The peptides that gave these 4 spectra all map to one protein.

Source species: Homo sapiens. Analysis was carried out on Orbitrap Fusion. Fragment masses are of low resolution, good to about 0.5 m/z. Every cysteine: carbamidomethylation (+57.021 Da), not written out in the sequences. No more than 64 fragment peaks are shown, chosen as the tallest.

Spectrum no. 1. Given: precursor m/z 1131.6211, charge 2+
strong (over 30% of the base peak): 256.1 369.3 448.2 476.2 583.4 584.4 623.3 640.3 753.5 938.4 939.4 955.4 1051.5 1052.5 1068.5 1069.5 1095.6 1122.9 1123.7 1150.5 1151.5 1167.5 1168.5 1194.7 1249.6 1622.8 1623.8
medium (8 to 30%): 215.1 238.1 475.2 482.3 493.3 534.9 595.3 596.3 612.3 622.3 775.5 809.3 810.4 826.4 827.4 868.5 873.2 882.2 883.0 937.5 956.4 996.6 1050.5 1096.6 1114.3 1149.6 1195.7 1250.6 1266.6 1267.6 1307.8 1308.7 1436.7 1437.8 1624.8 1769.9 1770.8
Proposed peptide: QLNHFWEIVVQDGITLITK(+8) - 0.99
Fragment matches: y2-H2O at 238.1, y2 at 256.1, y3 at 369.3, b4-H2O at 475.2, b4-NH3 at 476.2, y4 at 482.3, b4 at 493.3, y5 at 583.4, a5 at 612.3, b5-H2O at 622.3, b5-NH3 at 623.3, b5 at 640.3, y7 at 753.5, b6-NH3 at 809.3, b6-NH3 13C at 810.4, b6 at 826.4, y8 at 868.5, b7-H2O at 937.5, b7-NH3 at 938.4, b7-NH3 13C at 939.4, b7 at 955.4, b7 13C at 956.4, y9 at 996.6, b8-H2O at 1050.5, b8-NH3 at 1051.5, b8-NH3 13C at 1052.5, b8 at 1068.5, b8 13C at 1069.5, y10 at 1095.6, y10 13C at 1096.6, precursor-H2O²⁺ at 1122.9, b9-H2O at 1149.6, b9-NH3 at 1150.5, b9-NH3 13C at 1151.5, b9 at 1167.5, b9 13C at 1168.5, y11 at 1194.7, y11 13C at 1195.7, b10-NH3 at 1249.6, b10-NH3 13C at 1250.6, b10 at 1266.6, y12 at 1307.8, y12 13C at 1308.7, y13 at 1436.7, y13 13C at 1437.8, y14 at 1622.8, y14 13C at 1623.8, y15 at 1769.9

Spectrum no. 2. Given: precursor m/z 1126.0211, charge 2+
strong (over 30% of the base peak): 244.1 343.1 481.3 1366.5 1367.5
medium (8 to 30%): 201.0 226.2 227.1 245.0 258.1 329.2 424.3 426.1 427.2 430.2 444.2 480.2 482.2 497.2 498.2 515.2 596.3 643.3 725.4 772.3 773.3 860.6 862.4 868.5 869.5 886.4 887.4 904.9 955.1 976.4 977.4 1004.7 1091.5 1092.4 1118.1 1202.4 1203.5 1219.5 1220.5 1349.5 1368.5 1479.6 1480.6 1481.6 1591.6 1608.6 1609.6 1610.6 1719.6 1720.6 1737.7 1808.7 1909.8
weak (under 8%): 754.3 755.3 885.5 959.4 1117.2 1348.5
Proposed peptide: DQVTAQEIFQDNHEDGPTAK(+8) - 0.99
Fragment matches: y2 at 226.2, b2 at 244.1, b3 at 343.1, y4 at 424.3, b4-H2O at 426.1, b4 at 444.2, y5 at 481.3, y5 13C at 482.2, b5-H2O at 497.2, b5 at 515.2, y6 at 596.3, b6 at 643.3, y7 at 725.4, b7-H2O at 754.3, b7 at 772.3, b7 13C at 773.3, y8 at 862.4, b8 at 885.5, y17²⁺ at 955.1, y9-NH3 at 959.4, y9 at 976.4, y9 13C at 977.4, y10 at 1091.5, y10 13C at 1092.4, precursor-H2O²⁺ at 1117.2, y11-NH3 at 1202.4, y11-NH3 13C at 1203.5, y11 at 1219.5, y11 13C at 1220.5, y12-H2O at 1348.5, y12-NH3 at 1349.5, y12 at 1366.5, y12 13C at 1367.5, y13 at 1479.6, y13 13C at 1480.6, y14-NH3 at 1591.6, y14 at 1608.6, y14 13C at 1609.6, y15-NH3 at 1719.6, y15-NH3 13C at 1720.6

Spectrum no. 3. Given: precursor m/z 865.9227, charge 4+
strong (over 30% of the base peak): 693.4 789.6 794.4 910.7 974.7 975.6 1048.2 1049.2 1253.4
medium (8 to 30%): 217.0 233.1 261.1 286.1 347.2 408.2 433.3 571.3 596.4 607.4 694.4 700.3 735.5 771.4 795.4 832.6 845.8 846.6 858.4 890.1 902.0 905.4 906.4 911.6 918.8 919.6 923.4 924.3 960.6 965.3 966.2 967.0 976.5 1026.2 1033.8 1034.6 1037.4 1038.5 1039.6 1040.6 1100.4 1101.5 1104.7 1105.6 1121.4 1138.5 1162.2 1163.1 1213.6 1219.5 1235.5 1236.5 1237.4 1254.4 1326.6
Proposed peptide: K(+8)ASFEEASNQLINHIEQFLDTNETPYFMK(+8) - 0.99
Fragment matches: y3²⁺ at 217.0, y2 at 286.1, y5²⁺ at 347.2, y3 at 433.3, b5 at 571.3, y4 at 596.4, b11²⁺ or b16³⁺ at 607.4, y5 at 693.4, y5 13C at 694.4, b6 at 700.3, b7 at 771.4, b14²⁺ at 789.6, y6 at 794.4, y6 13C at 795.4, b15²⁺ at 845.8, b8 at 858.4, b23³⁺ at 890.1, y7-H2O at 905.4, y7-NH3 at 906.4, b16²⁺ at 910.7, y7 at 923.4, y7 13C at 924.3, b17²⁺ at 974.7, y8 at 1037.4, y8 13C at 1038.5, b18²⁺ at 1048.2, b10 at 1100.4, b10 13C at 1101.5, b19²⁺ at 1104.7, y9-NH3 at 1121.4, y9 at 1138.5, b20²⁺ at 1162.2, b11 at 1213.6, y10-H2O at 1235.5, y10 at 1253.4, y10 13C at 1254.4, b12 at 1326.6

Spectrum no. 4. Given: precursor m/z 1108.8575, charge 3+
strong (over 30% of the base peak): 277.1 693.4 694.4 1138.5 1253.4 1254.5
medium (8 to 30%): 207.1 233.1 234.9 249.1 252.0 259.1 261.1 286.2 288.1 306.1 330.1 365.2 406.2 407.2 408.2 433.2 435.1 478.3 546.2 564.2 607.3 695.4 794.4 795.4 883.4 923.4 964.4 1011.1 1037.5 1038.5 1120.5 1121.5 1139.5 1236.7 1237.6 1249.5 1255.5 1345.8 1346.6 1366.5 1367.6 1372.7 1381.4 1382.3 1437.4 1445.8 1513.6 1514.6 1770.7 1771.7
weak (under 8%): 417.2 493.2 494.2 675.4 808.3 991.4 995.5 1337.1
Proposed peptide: ASFEEASNQLINHIEQFLDTNETPYFMK(+8) - 0.99
Fragment matches: y2 at 286.2, b3-H2O at 288.1, b3 at 306.1, b4-H2O at 417.2, y3 at 433.2, b4 at 435.1, b5-H2O at 546.2, b5 at 564.2, y5-H2O at 675.4, y5 at 693.4, y5 13C at 694.4, y6 at 794.4, y6 13C at 795.4, a8 at 808.3, y7 at 923.4, b9 or y24³⁺ at 964.4, y16²⁺ at 1011.1, y8 at 1037.5, y8 13C at 1038.5, y9-H2O at 1120.5, y9-NH3 at 1121.5, y9 at 1138.5, y9 13C at 1139.5, y10 at 1253.4, y10 13C at 1254.5, y22²⁺ at 1345.8, y11 at 1366.5, y23²⁺ at 1381.4, y24²⁺ at 1445.8, y12 at 1513.6, y12 13C at 1514.6, y14 at 1770.7

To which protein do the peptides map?
X-ray repair cross-complementing protein 5 (XRCC5, P13010).

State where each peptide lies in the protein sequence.
DQVTAQEIFQDNHEDGPTAK (546-565), KASFEEASNQLINHIEQFLDTNETPYFMK (606-634), ASFEEASNQLINHIEQFLDTNETPYFMK (607-634), QLNHFWEIVVQDGITLITK (670-688).

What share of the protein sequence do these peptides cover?
68 of 732 residues covered (9%).